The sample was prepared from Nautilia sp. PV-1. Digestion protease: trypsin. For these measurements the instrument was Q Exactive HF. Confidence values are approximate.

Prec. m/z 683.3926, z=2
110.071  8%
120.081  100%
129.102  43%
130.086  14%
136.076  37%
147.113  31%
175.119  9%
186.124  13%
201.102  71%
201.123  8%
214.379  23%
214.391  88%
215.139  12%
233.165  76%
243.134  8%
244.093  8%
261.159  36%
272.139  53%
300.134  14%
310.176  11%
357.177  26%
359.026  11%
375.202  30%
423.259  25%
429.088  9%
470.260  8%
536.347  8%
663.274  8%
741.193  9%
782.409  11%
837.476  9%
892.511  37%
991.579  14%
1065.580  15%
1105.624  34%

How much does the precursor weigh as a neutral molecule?
1364.771 Da, obtained as 2 × (m/z − 1.00728).

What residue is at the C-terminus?
K = lysine.

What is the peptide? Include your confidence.
FLNVNEIILYK, 0.99

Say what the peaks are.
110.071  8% [unknown]
120.081  100% [imm(F)]
129.102  43% [y1-H2O]
130.086  14% [y1-NH3]
136.076  37% [imm(Y)]
147.113  31% [y1]
175.119  9% [unknown]
186.124  13% [unknown]
201.102  71% [unknown]
201.123  8% [unknown]
214.379  23% [unknown]
214.391  88% [unknown]
215.139  12% [EI-CO internal]
233.165  76% [a2]
243.134  8% [EI internal]
244.093  8% [NE internal]
261.159  36% [b2]
272.139  53% [unknown]
300.134  14% [unknown]
310.176  11% [y2]
357.177  26% [NEI internal]
359.026  11% [unknown]
375.202  30% [b3]
423.259  25% [y3]
429.088  9% [unknown]
470.260  8% [NEII internal]
536.347  8% [y4]
663.274  8% [unknown]
741.193  9% [unknown]
782.409  11% [unknown]
837.476  9% [unknown]
892.511  37% [y7]
991.579  14% [y8]
1065.580  15% [unknown]
1105.624  34% [y9]

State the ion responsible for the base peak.
The peak at m/z 120.081 belongs to imm(F), i.e. the immonium ion of phenylalanine.

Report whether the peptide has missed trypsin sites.
No missed cleavages.

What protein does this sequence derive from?
Nucleoside phosphorylase domain-containing protein (NAMH_0530, B9L8J0, Nautilia profundicola), residues 130 to 140.